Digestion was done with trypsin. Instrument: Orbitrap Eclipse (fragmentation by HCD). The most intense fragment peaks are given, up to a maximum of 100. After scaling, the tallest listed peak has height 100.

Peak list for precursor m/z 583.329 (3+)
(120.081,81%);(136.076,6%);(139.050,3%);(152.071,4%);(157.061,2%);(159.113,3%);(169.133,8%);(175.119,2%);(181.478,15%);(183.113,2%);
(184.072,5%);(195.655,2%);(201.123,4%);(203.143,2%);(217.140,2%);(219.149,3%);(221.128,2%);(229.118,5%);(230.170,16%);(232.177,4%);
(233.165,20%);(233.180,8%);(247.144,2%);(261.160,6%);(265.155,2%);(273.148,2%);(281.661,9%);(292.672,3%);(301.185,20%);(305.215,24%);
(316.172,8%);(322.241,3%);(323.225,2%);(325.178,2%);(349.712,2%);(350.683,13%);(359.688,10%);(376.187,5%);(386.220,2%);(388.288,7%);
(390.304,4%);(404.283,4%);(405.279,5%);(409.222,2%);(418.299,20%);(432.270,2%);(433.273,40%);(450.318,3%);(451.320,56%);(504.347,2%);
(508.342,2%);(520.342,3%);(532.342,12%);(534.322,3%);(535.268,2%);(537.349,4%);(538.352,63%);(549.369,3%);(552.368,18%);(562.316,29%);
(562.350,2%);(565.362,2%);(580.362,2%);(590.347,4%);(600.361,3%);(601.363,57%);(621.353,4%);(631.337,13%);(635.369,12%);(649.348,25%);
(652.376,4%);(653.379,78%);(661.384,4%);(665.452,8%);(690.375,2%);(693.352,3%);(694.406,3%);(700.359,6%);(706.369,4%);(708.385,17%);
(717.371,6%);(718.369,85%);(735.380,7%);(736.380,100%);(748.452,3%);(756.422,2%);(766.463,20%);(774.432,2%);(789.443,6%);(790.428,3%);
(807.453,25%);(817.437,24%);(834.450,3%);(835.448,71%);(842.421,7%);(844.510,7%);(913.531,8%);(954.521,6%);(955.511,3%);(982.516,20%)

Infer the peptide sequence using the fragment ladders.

Precursor at m/z 583.329 and 3+, hence neutral mass 1746.965 Da.

y series from the C-terminal end, starting value H2O + H+ (19.018):
y1 451.320: +432.302 = K(+304.21)
y2 538.352: +87.032 = S
y3 653.379: +115.027 = D
y4 766.463: +113.084 = L/I
y5 913.531: +147.068 = F
Remainder from the last y ion to MH+: 834.44 = an unread stretch

b-ion series, N-terminus onward, starting at 1.007 (a proton):
b1 433.273: +432.266 = Q with the terminal +304.21
b2 562.316: +129.043 = E
b3 649.348: +87.032 = S
b4 736.380: +87.032 = S
b5 835.448: +99.068 = V
b6 982.516: +147.068 = F

The peptide comes out as (tmtpro)-QESSVFLDSK(tmtpro), calculated mass 1746.965 Da. Caveat: nothing in these steps tells L from I.

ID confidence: firm, 99%
Fragment assignments: imm F (120.081), internal LD-CO (201.123), internal VF-CO (219.149), internal LD (229.118), internal FL-CO (233.165), internal VF (247.144), internal FL (261.160), cleaved tag (305.215), internal FLD (376.187), a(1) (405.279), b(1) (433.273), y(1) (451.320), y(2)-H2O (520.342), a(2) (534.322), y(2) (538.352), b(2) (562.316), a(3) (621.353), b(3)-H2O (631.337), y(3)-H2O (635.369), b(3) (649.348), y(3) (653.379), a(4) (708.385), b(4)-H2O (718.369), b(4) (736.380), y(4)-H2O (748.452), y(4) (766.463), a(5) (807.453), b(5)-H2O (817.437), b(5) (835.448), y(5) (913.531), a(6) (954.521), b(6) (982.516)